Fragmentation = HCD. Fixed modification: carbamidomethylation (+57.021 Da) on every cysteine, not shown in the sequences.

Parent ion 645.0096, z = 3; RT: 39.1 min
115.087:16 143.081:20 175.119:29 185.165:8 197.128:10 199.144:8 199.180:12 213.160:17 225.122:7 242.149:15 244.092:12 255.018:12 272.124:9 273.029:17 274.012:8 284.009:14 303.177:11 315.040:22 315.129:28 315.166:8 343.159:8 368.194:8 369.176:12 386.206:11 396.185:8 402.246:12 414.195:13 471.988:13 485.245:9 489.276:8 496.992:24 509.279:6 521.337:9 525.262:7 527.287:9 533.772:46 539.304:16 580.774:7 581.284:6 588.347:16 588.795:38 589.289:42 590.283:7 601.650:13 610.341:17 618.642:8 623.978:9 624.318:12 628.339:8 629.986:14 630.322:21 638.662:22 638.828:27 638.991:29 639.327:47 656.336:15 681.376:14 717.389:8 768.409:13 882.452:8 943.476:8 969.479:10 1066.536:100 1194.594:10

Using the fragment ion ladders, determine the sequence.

Precursor record: m/z 645.0096 | charge 3+ | neutral mass 1932.007 Da.

y ions, from the C-terminus, starting at water plus a proton (19.018):
y1 175.119: +156.101 = R
y2 303.177: +128.058 = Q
y3 402.246: +99.069 = V
y4 539.304: +137.058 = H
y5 610.341: +71.037 = A
y6 681.376: +71.035 = A
y7 768.409: +87.033 = S
y8 882.452: +114.043 = N
y9 969.479: +87.027 = S
y10 1066.536: +97.057 = P
y11 1194.594: +128.058 = Q
Whole peptide (MH+) minus the last y ion: 738.42 = an unassigned stretch

From the N-terminus, the b series, with one proton (1.007) as its origin:
b2 143.081: +142.074 = possibly A + A
b4 315.129: +172.048 = possibly D + G (order not shown)
b5 414.195: +99.066 = V

Joining the ladders at b 414.195 and y 1194.594: 325.23 = an unassigned stretch

Partial sequence: {142.074}{172.048}V{325.23}QPSNSAAHVQR.

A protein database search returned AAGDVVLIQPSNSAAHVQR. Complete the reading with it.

142.074 Da is AA, whose residues add up to 142.074.
172.048 Da is GD, whose residues add up to 172.048.
325.23 Da is VLI, whose residues add up to 325.237.
Peptide mass: 1932.018 Da (calculated).

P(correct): 99%
Matched peaks: 175.119 y(1) | 303.177 y(2) | 402.246 y(3) | 539.304 y(4) | 610.341 y(5) | 681.376 y(6) | 768.409 y(7) | 882.452 y(8) | 969.479 y(9) | 485.245 y(9)^2+ | 1066.536 y(10) | 533.772 y(10)^2+ | 1194.594 y(11) | 143.081 b(2) | 315.129 b(4) | 414.195 b(5) | 525.262 y(10)-NH3^2+ | 588.795 y(11)-H2O^2+ | 589.289 y(11)-NH3^2+ | 396.185 b(5)-H2O | 115.087 a(2) | 386.206 a(5) | 185.165 int. VL-CO | 199.144 int. VV | 213.160 int. VL | 242.149 int. IQ | 244.092 int. AGD | 272.124 int. GDV | 343.159 int. AGDV